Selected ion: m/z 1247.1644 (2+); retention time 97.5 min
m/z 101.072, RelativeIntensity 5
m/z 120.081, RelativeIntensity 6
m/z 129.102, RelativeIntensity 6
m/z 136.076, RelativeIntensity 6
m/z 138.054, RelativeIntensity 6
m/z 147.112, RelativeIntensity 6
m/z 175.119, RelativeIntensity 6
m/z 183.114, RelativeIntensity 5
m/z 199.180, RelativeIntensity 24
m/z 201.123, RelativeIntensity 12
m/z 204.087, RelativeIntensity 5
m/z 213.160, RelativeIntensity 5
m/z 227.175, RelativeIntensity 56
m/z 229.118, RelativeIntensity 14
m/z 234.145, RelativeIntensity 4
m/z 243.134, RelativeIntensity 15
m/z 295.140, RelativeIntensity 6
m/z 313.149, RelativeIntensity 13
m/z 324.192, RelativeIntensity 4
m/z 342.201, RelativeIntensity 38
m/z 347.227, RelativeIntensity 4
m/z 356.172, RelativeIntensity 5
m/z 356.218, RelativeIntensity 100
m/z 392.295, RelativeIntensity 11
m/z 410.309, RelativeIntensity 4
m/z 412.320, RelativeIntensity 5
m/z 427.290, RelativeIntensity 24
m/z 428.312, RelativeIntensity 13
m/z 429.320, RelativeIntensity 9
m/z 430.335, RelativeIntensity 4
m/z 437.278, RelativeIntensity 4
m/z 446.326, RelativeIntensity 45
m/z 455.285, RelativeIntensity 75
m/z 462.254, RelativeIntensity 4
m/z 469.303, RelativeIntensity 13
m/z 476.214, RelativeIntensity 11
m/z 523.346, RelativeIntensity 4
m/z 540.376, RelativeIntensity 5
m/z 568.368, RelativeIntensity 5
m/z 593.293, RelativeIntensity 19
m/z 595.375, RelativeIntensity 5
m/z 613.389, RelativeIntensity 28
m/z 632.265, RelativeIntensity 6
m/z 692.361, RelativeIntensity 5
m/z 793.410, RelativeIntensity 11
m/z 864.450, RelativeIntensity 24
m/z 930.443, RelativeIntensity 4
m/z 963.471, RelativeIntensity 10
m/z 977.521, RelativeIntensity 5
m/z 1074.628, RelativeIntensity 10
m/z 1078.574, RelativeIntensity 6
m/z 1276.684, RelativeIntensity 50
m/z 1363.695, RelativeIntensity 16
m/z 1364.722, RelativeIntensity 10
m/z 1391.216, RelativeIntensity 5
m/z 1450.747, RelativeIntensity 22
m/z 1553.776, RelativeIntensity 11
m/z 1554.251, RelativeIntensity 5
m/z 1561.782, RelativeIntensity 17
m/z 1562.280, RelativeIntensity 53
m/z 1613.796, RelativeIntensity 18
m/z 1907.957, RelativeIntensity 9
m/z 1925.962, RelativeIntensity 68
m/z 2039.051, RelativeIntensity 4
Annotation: 101.072 Imm-Q | 129.102 y1-18 | 136.076 Imm-Y | 147.112 y1 | 183.114 internal TV-18 | 199.180 a2 | 201.123 internal TV | 213.160 internal VI | 227.175 b2 | 229.118 internal EV | 234.145 y2 | 243.134 internal LE | 295.140 internal PSQ-18 | 313.149 internal PSQ | 324.192 internal LEV-18 | 342.201 internal LEV | 347.227 y3 | 356.218 b3 | 427.290 a4 | 437.278 b4-18 | 455.285 b4 | 462.254 y4 | 476.214 internal PSQY | 540.376 a5 | 568.368 b5 | 593.293 y5 | 692.361 y6 | 793.410 y7 | 864.450 y8 | 963.471 y18^2 | 977.521 y9 | 1078.574 y10 | 1276.684 y12 | 1363.695 y13 | 1450.747 y14 | 1613.796 y15 | 1907.957 y18-18 | 1925.962 y18 | 2039.051 y19
Peptide matches:
1) LLEVIPSQYSSPTTIATVMN(deam)LSK: almost certain
Chemical formula: C111H185N25O37S
Calculated mass: 2492.3084 Da
Cleavages seen: 18 of 22
Stretches of unproven order: P6-Q8, P12-T13

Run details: Source organism: Homo sapiens. Sample details: material: liver tissue; method: LC-MS/MS, Q Exactive HF. Enzyme: trypsin. Ion dissociation was performed by HCD.